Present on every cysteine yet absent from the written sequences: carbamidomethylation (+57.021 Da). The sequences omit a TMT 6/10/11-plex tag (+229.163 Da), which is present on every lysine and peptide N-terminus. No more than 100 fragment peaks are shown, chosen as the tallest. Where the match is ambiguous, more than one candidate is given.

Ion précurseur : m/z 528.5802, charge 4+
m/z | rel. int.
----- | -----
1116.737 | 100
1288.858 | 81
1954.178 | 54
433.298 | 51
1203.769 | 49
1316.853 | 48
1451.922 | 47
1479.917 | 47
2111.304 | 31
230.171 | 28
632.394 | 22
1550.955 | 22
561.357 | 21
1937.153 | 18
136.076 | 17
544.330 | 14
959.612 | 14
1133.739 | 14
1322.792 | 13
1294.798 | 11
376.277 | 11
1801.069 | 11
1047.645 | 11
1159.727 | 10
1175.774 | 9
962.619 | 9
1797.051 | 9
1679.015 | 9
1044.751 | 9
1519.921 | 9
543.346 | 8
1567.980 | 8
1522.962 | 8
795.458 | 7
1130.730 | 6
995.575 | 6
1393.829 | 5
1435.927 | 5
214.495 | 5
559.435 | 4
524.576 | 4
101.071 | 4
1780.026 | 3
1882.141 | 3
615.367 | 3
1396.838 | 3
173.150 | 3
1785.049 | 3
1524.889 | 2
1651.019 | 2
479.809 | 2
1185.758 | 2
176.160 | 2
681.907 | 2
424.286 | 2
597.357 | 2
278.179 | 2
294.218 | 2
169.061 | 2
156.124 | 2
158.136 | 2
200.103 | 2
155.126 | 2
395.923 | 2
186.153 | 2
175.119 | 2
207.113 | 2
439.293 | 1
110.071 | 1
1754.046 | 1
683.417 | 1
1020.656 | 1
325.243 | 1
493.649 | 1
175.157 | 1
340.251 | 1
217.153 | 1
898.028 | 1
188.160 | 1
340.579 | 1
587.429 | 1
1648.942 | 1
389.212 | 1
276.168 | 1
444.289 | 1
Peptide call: KGKDSLYAQGK
Estimated confidence: 0.99
PTMs: only the fixed ones
Theoretical neutral mass: 2110.2922 Da
Error: -0.2 ppm
Share of listed intensity explained: 70%
Backbone bonds with an ion: 8 of 10
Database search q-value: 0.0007
Protein: Large ribosomal subunit protein eL42 (RPL36A, P83881)
Species: Homo sapiens
Peak labels: 101.071 [immonium Q], 136.076 [immonium Y], 200.103 [internal-AQ], 217.153 [y2²⁺], 230.171 [cleaved tag], 294.218 [b1²⁺], 376.277 [y1], 433.298 [y2], 543.346 [y3-H2O], 544.330 [y3-NH3], 559.435 [a1], 561.357 [y3], 587.429 [b1], 615.367 [y4-NH3], 632.394 [y4], 795.458 [y5], 995.575 [y7], 1116.737 [b4], 1175.774 [a5], 1185.758 [b5-H2O], 1203.769 [b5], 1288.858 [a6], 1316.853 [b6], 1451.922 [a7], 1479.917 [b7], 1522.962 [a8], 1524.889 [y10], 1550.955 [b8], 1651.019 [a9], 1679.015 [b9], 2111.304 [p]

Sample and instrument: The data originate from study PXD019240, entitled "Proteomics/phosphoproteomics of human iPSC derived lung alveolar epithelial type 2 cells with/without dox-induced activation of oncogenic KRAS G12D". The origin of the sample is Homo sapiens. Protease: trypsin. Data acquired on Q Exactive HF-X. Multiply charged fragments may be listed at their singly charged m/z, since the data were charge-deconvoluted.